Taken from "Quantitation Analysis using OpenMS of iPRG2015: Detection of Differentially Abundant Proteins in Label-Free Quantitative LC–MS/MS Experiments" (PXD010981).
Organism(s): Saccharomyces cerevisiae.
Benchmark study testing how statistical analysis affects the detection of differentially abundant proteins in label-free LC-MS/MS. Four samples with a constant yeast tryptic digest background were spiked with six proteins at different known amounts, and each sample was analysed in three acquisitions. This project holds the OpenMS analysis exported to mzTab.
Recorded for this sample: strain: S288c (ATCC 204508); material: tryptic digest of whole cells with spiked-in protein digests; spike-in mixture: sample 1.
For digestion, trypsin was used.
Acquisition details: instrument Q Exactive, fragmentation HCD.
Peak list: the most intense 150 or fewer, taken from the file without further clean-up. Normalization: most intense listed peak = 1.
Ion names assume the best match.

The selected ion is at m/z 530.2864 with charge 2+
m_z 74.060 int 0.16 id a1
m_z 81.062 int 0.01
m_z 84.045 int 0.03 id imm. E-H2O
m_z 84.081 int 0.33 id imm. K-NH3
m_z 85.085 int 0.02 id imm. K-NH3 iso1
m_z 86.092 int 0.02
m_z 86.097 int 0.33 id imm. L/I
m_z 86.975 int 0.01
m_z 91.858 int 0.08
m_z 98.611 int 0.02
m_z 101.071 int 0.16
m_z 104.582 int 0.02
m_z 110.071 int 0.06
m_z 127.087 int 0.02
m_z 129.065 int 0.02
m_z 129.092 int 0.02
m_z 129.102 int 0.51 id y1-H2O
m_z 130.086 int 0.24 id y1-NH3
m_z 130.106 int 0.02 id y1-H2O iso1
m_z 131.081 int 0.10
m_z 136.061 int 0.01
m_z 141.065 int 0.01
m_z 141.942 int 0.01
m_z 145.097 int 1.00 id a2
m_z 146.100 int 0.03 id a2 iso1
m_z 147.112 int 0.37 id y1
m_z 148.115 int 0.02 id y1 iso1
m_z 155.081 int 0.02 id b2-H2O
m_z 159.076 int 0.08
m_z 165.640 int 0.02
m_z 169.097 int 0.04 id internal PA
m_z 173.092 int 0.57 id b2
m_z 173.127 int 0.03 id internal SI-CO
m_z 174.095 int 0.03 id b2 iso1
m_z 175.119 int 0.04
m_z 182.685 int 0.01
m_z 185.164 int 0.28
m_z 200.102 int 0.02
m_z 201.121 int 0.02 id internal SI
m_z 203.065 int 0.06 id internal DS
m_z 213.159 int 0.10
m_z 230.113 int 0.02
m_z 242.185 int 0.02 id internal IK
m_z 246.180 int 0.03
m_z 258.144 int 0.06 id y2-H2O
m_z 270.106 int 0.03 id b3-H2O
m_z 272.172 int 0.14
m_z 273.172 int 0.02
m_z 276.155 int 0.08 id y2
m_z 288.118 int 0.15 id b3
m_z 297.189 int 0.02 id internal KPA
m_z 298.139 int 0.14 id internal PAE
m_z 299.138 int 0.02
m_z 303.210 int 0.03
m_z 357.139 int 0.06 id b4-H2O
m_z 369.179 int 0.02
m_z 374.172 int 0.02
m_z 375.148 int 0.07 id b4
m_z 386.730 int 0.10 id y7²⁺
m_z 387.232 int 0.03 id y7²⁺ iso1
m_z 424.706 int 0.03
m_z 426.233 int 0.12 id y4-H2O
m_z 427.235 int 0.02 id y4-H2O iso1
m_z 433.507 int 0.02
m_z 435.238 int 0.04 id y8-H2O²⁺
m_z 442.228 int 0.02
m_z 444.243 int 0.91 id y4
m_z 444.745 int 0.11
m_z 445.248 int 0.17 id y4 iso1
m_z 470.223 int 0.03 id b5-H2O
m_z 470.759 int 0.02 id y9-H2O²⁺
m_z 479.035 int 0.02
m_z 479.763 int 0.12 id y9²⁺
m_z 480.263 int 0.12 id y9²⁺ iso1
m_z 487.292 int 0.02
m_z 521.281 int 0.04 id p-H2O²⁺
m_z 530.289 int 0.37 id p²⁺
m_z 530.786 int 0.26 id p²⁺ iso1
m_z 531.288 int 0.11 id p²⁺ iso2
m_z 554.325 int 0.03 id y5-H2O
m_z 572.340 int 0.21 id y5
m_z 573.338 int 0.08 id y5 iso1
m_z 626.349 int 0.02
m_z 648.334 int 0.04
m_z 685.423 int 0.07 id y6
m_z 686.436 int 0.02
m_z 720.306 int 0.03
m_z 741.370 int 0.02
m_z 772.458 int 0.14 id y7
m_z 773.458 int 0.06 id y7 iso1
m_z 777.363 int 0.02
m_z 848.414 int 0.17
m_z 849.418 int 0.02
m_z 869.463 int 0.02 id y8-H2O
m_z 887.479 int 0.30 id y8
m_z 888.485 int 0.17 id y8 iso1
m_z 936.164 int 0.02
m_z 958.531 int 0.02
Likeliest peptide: TADSIKPAEK (0.99)
Modified residues: none
Chemical formula: C45H78N12O17
Calculated mass: 1058.5608 Da
Error: -2.4 ppm
Intensity explained: 80%
Backbone bonds with an ion: 8 of 9
Protein: ATP-dependent RNA helicase DBP5 (DBP5, P20449)
Neutral mass: 1058.558 Da
Order taken from the database: P7-A8